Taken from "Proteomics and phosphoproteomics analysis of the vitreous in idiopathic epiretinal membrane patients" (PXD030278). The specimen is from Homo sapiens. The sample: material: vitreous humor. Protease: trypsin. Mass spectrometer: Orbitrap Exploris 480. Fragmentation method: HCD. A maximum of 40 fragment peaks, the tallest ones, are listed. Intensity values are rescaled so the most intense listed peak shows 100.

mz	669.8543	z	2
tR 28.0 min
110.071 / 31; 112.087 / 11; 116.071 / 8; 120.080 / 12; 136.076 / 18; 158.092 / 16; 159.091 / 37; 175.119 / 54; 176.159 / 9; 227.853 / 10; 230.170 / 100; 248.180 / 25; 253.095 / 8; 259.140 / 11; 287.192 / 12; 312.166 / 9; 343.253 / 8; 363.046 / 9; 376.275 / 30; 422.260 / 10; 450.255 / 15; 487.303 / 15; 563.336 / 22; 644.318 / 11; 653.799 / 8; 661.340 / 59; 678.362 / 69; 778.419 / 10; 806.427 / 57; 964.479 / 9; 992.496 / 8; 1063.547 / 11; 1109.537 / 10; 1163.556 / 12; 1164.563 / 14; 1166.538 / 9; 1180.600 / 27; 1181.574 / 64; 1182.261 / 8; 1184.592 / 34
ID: (+229.16)-GYLDQWATR, 0.99
Modified residues: a TMT 6/10/11-plex tag on the N-terminus | Calculated monoisotopic mass: 1337.6931 Da | Mass error: +0.7 ppm | Share of listed intensity explained: 58% | Bond coverage: 8 of 8 | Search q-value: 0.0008 | Protein match: Pappalysin-2 (PAPPA2, Q9BXP8) | Taxon: Homo sapiens | Observed mass: 1337.694 Da
Ions assigned: 175.12 = y1, 661.34 = y5, 287.19 = b1, 450.26 = b2, 563.34 = b3, 678.36 = b4, 806.43 = b5, 992.50 = b6, 1063.55 = b7, 158.09 = y1-NH3, 259.14 = y2-NH3, 644.32 = y5-NH3, 422.26 = a2, 112.09 = imm(R-NH3), 136.08 = imm(Y), 159.09 = imm(W), 230.17 = whole tag